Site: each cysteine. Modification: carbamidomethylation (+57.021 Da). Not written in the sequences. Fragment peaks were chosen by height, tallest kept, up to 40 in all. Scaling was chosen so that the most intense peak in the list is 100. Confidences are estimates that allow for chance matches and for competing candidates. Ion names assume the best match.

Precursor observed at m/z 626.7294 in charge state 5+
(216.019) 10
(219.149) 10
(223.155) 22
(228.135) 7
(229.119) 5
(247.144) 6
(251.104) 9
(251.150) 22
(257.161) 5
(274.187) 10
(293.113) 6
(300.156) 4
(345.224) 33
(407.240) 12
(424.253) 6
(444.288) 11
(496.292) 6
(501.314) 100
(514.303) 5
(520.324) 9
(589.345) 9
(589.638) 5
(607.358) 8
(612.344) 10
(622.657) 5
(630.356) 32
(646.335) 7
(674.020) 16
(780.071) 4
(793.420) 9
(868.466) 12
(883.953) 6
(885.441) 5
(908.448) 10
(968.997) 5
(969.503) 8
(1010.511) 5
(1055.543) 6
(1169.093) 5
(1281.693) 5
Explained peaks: 223.16 is a2+, 228.14 is internal NL, 229.12 is internal LD, 251.15 is b2+, 257.16 is y2-NH3+, 274.19 is y2+, 293.11 is internal YE, 300.16 is internal LEG, 345.22 is y3+, 407.24 is b4+, 444.29 is y4+, 501.31 is y5+, 520.32 is b5+, 589.35 is b6-H2O+, 589.64 is b16+++, 607.36 is b6+, 612.34 is y6-H2O+, 622.66 is b17+++, 630.36 is y6+, 646.34 is b18+++, 674.02 is y19+++, 793.42 is y7+, 868.47 is b8+, 883.95 is b16++, 908.45 is y8+, 969.00 is b18++, 969.50 is b18++ 13C, 1010.51 is y19++, 1169.09 is b22++
Peptide matches:
* HIGVISFNLEGLHPHDVATALDYEGVAVR (almost certain)
PTMs: none | Precursor error: +2.0 ppm | Share of listed intensity explained: 84% | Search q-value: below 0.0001 | Protein: Cysteine desulfurase (IGS65_006575, A0AAX1K0X7) | Species: Streptococcus mutans | Order taken from the database: H1-I2, G3-V4, F7-N8, L9-E10, G11-D16, T19-L21, V28-R29

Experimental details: Species: Streptococcus mutans serotype C. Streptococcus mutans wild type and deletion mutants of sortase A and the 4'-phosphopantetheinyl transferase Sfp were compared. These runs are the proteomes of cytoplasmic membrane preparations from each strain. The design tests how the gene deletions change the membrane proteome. Sample conditions: material: cytoplasmic membrane; medium: Terleckyj defined medium; genotype: srtA deletion. Peptides were generated by digestion with trypsin. Instrument | Q Exactive HF.